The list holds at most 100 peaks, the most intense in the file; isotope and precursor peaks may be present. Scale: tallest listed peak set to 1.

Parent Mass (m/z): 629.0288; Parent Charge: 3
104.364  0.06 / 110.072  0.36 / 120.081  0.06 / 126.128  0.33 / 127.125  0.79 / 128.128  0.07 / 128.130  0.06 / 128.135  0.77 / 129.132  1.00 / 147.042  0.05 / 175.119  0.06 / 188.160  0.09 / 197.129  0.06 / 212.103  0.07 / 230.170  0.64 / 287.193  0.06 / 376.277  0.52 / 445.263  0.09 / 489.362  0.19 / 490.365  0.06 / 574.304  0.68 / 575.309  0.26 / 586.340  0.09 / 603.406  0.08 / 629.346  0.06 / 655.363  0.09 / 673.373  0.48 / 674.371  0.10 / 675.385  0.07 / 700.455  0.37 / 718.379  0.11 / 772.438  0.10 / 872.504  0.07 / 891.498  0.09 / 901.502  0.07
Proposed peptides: {"(tmt)-SQEVVQLGDPNIK(tmt)": "very strong"}
Intensity explained: 84%
Bond coverage: 9 of 12
Source protein: Collagen alpha-1(VI) chain (col6a1, A0AB32U3A8)
Organism: Danio rerio
Fragment matches:
reporter ion: 126.128
reporter ion: 127.125
reporter ion: 128.128
reporter ion: 128.130
reporter ion: 128.135
reporter ion: 129.132
int(PN): 212.103
intact tag: 230.170
y1+: 376.277
b2+: 445.263
y2+: 489.362
y2+ iso1: 490.365
b3+: 574.304
b3+ iso1: 575.309
y3+: 603.406
b4-H2O+: 655.363
b4+: 673.373
b4+ iso1: 674.371
y4+: 700.455
b5+: 772.438
y6+: 872.504

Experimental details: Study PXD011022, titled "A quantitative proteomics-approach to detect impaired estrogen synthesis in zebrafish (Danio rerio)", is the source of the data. Sampled organism(s): Danio rerio. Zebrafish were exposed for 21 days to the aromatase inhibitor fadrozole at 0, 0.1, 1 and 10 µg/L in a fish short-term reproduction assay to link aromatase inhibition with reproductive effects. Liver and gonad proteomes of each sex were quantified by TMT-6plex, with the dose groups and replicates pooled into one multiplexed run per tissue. Recorded for this sample: material: testis; time: 21 days exposure. Proteolysis was carried out with trypsin. Analysis was carried out on Q Exactive.